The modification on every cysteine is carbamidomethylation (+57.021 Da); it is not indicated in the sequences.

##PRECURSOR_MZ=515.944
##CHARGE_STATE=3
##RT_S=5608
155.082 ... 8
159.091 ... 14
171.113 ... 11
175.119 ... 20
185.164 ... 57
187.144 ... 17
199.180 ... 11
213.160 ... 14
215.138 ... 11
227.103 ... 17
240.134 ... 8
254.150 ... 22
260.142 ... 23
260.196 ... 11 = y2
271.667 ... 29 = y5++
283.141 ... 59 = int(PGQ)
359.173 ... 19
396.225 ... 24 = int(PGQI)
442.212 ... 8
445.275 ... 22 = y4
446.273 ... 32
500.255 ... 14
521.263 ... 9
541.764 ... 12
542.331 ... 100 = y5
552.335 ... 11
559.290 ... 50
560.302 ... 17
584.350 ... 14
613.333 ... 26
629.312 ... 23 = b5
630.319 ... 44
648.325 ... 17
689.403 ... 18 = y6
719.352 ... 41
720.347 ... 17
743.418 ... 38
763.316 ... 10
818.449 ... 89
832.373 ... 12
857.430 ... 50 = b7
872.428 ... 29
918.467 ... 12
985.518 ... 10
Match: KIEEELDFPGQIK
ID confidence: 90%
Chemical formula: C70H112N16O23
Intensity explained: 31%
Backbone bonds with an ion: 5 of 12
Measured neutral mass: 1544.810 Da
Order taken from the database: K1-E5, L6-D7, G10-Q11, I12-K13

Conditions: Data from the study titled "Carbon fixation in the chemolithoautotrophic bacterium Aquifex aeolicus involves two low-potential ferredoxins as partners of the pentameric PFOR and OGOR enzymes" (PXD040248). Sample organism: Aquifex aeolicus. Sample conditions: strain: VF5; material: cells; medium: SME mineral medium with H2/CO2 and thiosulfate; time: late exponential phase; extract: soluble fraction. Proteolytic enzyme: trypsin. These are HCD spectra acquired on Q Exactive.